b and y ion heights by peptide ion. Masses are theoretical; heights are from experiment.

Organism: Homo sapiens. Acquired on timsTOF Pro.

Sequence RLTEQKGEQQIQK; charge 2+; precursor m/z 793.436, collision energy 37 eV
371.240   55 "b3"
388.255   59 "y3"
500.283   29 "b4"
644.373   100 "y5"
813.458   16 "b7"
958.532   32 "y8"

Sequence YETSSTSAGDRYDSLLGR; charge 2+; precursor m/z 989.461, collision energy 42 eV
232.140   60 "y2"
394.161   76 "b3"
458.309   100 "y4"
481.193   28 "b4"
545.341   62 "y5"
1433.582   51 "b13"

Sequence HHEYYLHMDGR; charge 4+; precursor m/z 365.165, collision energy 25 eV
232.140   65 "y2"
275.125   41 "b2"
308.137   58 "y5++"
347.167   52 "y3"
365.651   24 "b5++"
404.168   31 "b3"
478.208   100 "y4"
567.231   52 "b4"
615.267   49 "y5"
728.351   35 "y6"
730.294   37 "b5"
891.414   32 "y7"

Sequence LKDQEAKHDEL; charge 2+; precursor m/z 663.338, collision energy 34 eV
242.186   83 "b2"
357.213   58 "b3"
376.171   36 "y3"
513.230   82 "y4"
614.314   51 "b5"
641.325   75 "y5"
685.352   56 "b6"
712.362   56 "y6"
813.446   31 "b7"
841.405   61 "y7"
950.505   61 "b8"
969.464   100 "y8"
1084.491   43 "y9"
1194.575   15 "b10"

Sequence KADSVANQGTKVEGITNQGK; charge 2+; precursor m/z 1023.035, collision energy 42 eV
315.166   58 "b3"
332.193   42 "y3"
446.236   34 "y4"
547.283   39 "y5"
717.389   91 "y7"
814.405   34 "b8"
945.500   90 "y9"
972.474   16 "b10"
1100.569   100 "b11"

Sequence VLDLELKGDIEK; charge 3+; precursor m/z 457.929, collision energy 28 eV
328.187   79 "b3"
389.239   45 "y3"
401.737   17 "y7++"
504.266   14 "y4"
522.800   100 "y9++"
561.288   76 "y5"
580.314   77 "y10++"
636.856   40 "y11++"
689.383   40 "y6"
802.467   56 "y7"
931.509   45 "y8"
1159.620   35 "y10"

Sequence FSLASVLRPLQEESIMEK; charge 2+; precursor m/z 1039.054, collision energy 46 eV
407.196   100 "y3"
419.229   71 "b4"
520.280   79 "y4"
607.312   40 "y5"
736.355   69 "y6"
865.397   92 "y7"
874.515   69 "b8"
1084.651   13 "b10"

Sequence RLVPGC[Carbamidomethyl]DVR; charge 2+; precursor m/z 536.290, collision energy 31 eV
270.192   30 "b2"
274.187   75 "y2"
369.261   27 "b3"
389.214   31 "y3"
523.335   48 "b5"
606.266   8 "y5"
683.366   26 "b6"
703.319   85 "y6"
798.393   100 "b7"
802.388   20 "y7"
897.461   26 "b8"
915.472   11 "y8"

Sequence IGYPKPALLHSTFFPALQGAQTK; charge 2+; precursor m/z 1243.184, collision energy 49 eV
447.256   17 "y4"
504.278   100 "y5"
559.324   72 "b5"
632.336   40 "y6"
745.420   21 "y7"
840.498   98 "b8"
913.510   43 "y9"
953.582   19 "b9"

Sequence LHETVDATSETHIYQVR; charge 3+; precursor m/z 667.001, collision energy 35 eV
251.150   79 "b2"
274.187   50 "y2"
380.193   31 "b3"
402.246   37 "y3"
408.230   34 "y6++"
434.214   24 "b8++"
458.754   44 "y7++"
481.241   56 "b4"
523.275   49 "y8++"
565.309   100 "y4"
566.791   20 "y9++"
580.309   61 "b5"
617.315   51 "y10++"
652.833   38 "y11++"
661.305   23 "b12++"
678.393   82 "y5"
695.336   33 "b6"
710.347   35 "y12++"
759.881   61 "y13++"
766.373   19 "b7"
810.405   61 "y14++"
815.452   56 "y6"
867.421   30 "b8"
874.926   95 "y15++"
916.500   29 "y7"
1132.575   20 "y9"
1184.543   40 "b11"
1233.622   19 "y10"
1304.659   44 "y11"
1419.686   10 "y12"

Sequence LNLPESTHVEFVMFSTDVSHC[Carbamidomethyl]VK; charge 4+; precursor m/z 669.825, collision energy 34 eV
228.134   74 "b2"
341.218   53 "b3"
365.189   84 "y6++"
406.212   63 "y3"
422.703   64 "y7++"
473.227   82 "y8++"
516.743   37 "y9++"
543.271   66 "y4"
590.277   29 "y10++"
630.303   62 "y5"
655.797   46 "y11++"
683.854   73 "b12++"
705.331   38 "y12++"
729.371   91 "y6"
844.398   74 "y7"
945.446   93 "y8"
961.450   33 "y16++"
1032.478   100 "y9"
1168.538   67 "y20++"
1179.546   38 "y10"
1409.655   34 "y12"

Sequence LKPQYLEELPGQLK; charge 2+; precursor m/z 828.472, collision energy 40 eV
242.186   59 "b2"
260.197   40 "y2"
388.255   6 "y3"
445.277   23 "y4"
467.298   29 "b4"
542.330   100 "y5"
630.361   30 "b5"
655.414   43 "y6"
743.445   11 "b6"
784.456   55 "y7"
872.488   11 "b7"
913.499   21 "y8"
1001.530   28 "b8"
1026.583   24 "y9"
1114.614   13 "b9"
1189.646   5 "y10"
1268.688   11 "b11"
1317.705   6 "y11"
1414.758   23 "y12"
1509.831   11 "b13"

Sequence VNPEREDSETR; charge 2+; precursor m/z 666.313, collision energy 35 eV
276.167   92 "y2"
492.241   100 "y4"
840.385   49 "b7"
1056.459   53 "b9"
1157.507   49 "b10"